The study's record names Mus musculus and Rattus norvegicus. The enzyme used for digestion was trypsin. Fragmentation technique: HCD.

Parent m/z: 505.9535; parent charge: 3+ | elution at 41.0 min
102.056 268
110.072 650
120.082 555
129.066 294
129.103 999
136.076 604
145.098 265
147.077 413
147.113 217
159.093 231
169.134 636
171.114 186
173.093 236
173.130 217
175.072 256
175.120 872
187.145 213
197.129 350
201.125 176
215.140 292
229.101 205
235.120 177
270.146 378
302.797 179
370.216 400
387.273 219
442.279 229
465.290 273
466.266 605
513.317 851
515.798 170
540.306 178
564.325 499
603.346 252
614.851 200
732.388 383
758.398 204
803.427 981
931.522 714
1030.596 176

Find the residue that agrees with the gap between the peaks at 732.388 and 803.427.
The gap amounts to 71.039; the matching residue is alanine (A) at residue mass 71.037.

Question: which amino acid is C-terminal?
It is arginine (R).

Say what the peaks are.
- y7+, 803.427
- y1+, 175.120
- y8+, 931.522
- PV-CO internal, 169.134
- y8++, 466.266
- y10++, 564.325
- a2+, 147.077
- y6+, 732.388
- b3-H2O+, 270.146
- PV internal, 197.129
- LT internal, 215.140
- immonium E, 102.056
- b2+, 175.072
- y5+, 603.346
- y3+, 387.273
- SL-CO internal, 173.130
- LT-CO internal, 187.145
- y11++, 614.851
- SL internal, 201.125
- y9+, 1030.596
- y9++, 515.798

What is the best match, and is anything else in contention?
SSLTPVKAETDLVR
Confidence: confident

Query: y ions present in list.
y1, y3, y5, y6, y7, y8, y9, y10 and y11.